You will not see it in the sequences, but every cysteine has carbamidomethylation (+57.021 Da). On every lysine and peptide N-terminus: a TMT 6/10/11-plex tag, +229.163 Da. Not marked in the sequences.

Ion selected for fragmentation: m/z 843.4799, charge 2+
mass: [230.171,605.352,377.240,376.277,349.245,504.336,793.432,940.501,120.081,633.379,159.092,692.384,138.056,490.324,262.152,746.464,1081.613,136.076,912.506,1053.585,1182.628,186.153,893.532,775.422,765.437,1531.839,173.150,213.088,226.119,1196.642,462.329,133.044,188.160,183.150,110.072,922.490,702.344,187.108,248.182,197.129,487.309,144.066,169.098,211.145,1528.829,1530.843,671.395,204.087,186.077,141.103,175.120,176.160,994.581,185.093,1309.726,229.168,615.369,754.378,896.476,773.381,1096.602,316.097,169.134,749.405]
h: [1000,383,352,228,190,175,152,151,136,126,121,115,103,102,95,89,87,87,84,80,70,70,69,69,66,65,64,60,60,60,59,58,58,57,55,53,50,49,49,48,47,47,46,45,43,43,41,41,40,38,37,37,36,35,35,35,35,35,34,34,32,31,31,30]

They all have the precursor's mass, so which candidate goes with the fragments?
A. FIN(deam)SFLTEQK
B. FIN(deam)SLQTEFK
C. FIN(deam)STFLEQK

Answer: C
Count the b and y ions that match: 13 for A, 9 for B and 17 for C.

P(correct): 99%
Explained peaks:
- F immonium, 120.081
- cleaved tag, 230.171
- a1, 349.245
- y1, 376.277
- b1, 377.240
- a2, 462.329
- y2-NH3, 487.309
- b2, 490.324
- y2, 504.336
- b3, 605.352
- y3-H2O, 615.369
- y3, 633.379
- b4, 692.384
- y4, 746.464
- a5, 765.437
- b5-H2O, 775.422
- b5, 793.432
- y5, 893.532
- a6, 912.506
- b6-H2O, 922.490
- b6, 940.501
- y6, 994.581
- b7, 1053.585
- y7, 1081.613
- b8, 1182.628
- y8, 1196.642
- y9, 1309.726